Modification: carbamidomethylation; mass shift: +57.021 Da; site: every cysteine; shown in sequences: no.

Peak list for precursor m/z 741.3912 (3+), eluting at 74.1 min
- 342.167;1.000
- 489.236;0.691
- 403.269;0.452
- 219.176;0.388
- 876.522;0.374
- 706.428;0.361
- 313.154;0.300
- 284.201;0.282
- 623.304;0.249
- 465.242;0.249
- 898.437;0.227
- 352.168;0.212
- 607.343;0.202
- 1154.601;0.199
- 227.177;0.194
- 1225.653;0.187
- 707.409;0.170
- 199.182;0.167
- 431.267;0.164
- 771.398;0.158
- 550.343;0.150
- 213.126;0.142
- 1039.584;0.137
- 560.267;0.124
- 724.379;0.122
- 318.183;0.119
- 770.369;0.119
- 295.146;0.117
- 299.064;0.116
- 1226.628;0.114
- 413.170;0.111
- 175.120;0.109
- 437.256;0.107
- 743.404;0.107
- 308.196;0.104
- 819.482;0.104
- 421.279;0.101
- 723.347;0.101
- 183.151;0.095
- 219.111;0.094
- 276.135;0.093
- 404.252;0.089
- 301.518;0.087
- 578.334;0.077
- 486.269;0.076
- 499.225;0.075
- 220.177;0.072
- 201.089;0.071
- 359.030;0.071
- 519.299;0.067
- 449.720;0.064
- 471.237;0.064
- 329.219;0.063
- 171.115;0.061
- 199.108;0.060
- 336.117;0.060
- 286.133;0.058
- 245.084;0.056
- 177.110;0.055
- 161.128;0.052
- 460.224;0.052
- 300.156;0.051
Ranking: unknown
Precursor neutral mass: 2221.152 Da

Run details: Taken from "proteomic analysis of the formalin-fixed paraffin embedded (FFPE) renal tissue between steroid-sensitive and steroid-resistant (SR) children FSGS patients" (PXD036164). Species: Homo sapiens. Pediatric focal segmental glomerulosclerosis patients were compared by steroid response to find proteins and pathways linked to steroid resistance. Formalin-fixed paraffin-embedded renal biopsies from steroid-sensitive and steroid-resistant patients were profiled by label-free LC-MS/MS proteomics. Sample conditions: material: kidney biopsy, formalin-fixed paraffin-embedded; clinical group: focal segmental glomerulosclerosis (children). Digestion protease: trypsin. Instrument used: Q Exactive HF. Fragmentation used: HCD.